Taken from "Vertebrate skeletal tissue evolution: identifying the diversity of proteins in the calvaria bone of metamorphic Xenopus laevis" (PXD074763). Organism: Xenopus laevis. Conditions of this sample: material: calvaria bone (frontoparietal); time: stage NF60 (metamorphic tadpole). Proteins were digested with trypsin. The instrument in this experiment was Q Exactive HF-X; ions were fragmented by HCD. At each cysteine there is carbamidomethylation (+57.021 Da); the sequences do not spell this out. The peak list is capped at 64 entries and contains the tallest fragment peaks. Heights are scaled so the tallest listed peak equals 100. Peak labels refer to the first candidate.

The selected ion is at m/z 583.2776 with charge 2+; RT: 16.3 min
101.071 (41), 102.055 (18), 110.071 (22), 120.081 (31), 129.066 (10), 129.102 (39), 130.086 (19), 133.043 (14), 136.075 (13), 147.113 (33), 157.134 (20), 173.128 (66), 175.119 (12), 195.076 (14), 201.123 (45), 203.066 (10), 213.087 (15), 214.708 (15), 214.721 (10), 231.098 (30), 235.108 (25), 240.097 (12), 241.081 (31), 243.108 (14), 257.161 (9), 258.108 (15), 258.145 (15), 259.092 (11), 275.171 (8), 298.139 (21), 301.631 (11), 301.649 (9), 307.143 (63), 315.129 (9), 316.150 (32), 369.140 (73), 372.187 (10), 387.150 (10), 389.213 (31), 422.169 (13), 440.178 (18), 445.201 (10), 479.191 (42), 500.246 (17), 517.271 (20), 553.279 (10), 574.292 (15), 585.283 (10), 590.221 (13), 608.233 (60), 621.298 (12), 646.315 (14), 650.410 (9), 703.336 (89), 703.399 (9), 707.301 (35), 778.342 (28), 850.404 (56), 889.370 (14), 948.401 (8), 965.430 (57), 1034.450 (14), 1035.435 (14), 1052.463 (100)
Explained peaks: 147.113 (y1 +K), 275.171 (y2 +Q), 389.213 (y3 +N), 517.271 (y4 +Q), 646.315 (y5 +E), 703.336 (y6 +G), 850.404 (y7 +F), 965.430 (y8 +D), 1052.463 (y9 +S), 201.123 (b2 +IS), 316.150 (b3 +D), 129.102 (y1-H2O), 130.086 (y1-NH3), 257.161 (y2-H2O), 258.145 (y2-NH3), 372.187 (y3-NH3), 500.246 (y4-NH3), 948.401 (y8-NH3), 1034.450 (y9-H2O), 1035.435 (y9-NH3), 298.139 (b3-H2O), 173.128 (a2), 203.066 (internal SD), 240.097 (internal EQ-H2O), 243.108 (internal QN), 258.108 (internal EQ), 315.129 (internal GEQ), 101.071 (Q immonium), 102.055 (E immonium), 120.081 (F immonium)
Peptide: ISDFGEQNQK (firm, 99%)
Mods: none; Mass error: -0.4 ppm; Backbone bonds with an ion: 9 of 9; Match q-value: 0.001; Cleavage: one end was not made by the enzyme; Residues the ladder does not order: none